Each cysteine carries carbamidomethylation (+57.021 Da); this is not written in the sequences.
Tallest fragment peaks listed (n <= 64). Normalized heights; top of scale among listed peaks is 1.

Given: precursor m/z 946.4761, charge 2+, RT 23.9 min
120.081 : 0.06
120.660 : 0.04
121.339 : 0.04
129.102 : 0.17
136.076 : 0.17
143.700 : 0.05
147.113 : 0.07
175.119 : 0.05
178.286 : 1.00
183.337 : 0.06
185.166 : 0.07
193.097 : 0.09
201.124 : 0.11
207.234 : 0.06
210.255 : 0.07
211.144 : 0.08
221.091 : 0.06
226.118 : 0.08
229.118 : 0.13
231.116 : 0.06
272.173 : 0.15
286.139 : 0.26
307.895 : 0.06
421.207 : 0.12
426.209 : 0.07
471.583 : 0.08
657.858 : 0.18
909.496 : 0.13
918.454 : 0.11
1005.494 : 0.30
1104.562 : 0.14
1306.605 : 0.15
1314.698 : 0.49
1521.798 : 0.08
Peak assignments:
y1-H2O: 129.102
imm. Y: 136.076
y1: 147.113
GY-CO internal: 193.097
a2: 201.124
PL internal: 211.144
GY internal: 221.091
b2: 229.118
b3: 286.139
y11++: 657.858
y7: 918.454
y8: 1005.494
y9: 1104.562
y11: 1314.698
Candidate: DLGYEPLVSWEEAKQK [0.90]
Formula: C86H130N20O28; Backbone bonds with an ion: 7 of 15; Measured neutral mass: 1890.938 Da; Residues the ladder does not order: D1-L2, Y4-E5, P6-L7, W10-Q15

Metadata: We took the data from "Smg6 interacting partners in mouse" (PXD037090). The sample originates from Mus musculus. Experimental condition: material: chromatoid body from testis; genotype: Smg6 germ-cell conditional knockout (Ngn3-Cre); extract: DDX4 immunoprecipitation (chromatoid body isolation). Enzymatic digestion was performed using trypsin. Instrument: LTQ Orbitrap Elite, HCD.